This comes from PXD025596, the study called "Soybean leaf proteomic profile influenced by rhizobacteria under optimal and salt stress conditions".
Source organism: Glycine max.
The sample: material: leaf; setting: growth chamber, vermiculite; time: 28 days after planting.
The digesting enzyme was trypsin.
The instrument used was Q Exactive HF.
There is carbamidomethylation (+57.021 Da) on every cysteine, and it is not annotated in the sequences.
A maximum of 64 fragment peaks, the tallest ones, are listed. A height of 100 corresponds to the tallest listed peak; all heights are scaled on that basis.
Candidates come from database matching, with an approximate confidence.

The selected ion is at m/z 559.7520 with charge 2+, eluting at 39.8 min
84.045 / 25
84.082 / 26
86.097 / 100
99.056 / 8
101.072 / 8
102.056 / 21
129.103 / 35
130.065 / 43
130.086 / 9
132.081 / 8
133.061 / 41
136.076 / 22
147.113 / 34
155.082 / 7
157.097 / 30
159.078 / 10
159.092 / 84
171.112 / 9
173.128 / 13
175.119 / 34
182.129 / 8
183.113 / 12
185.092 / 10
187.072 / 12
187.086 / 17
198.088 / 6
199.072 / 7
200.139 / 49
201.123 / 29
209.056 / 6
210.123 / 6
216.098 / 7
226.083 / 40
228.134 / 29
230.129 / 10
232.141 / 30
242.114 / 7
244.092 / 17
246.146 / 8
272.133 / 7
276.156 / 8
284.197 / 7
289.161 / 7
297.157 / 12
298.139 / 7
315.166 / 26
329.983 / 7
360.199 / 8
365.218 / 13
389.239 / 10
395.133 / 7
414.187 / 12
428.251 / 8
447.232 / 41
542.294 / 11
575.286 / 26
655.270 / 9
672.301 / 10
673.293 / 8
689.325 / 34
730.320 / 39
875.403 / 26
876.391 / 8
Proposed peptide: ENWNQSANR, secure, 99%
Elemental formula: C45H67N17O17 | Precursor error: -0.6 ppm | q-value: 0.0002 | Organism: Glycine max | Order taken from the database: E1-N2
Interpreted peaks: 159.092 is immonium W, 447.232 is y4, 226.083 is b2-H2O, 689.325 is y6, 175.119 is y1, 575.286 is y5, 875.403 is y7, 84.045 is immonium E-H2O, 102.056 is a1, 244.092 is b2, 672.301 is y6-NH3, 101.072 is immonium Q, 360.199 is y3, 289.161 is y2, 272.133 is y2-NH3, 216.098 is a2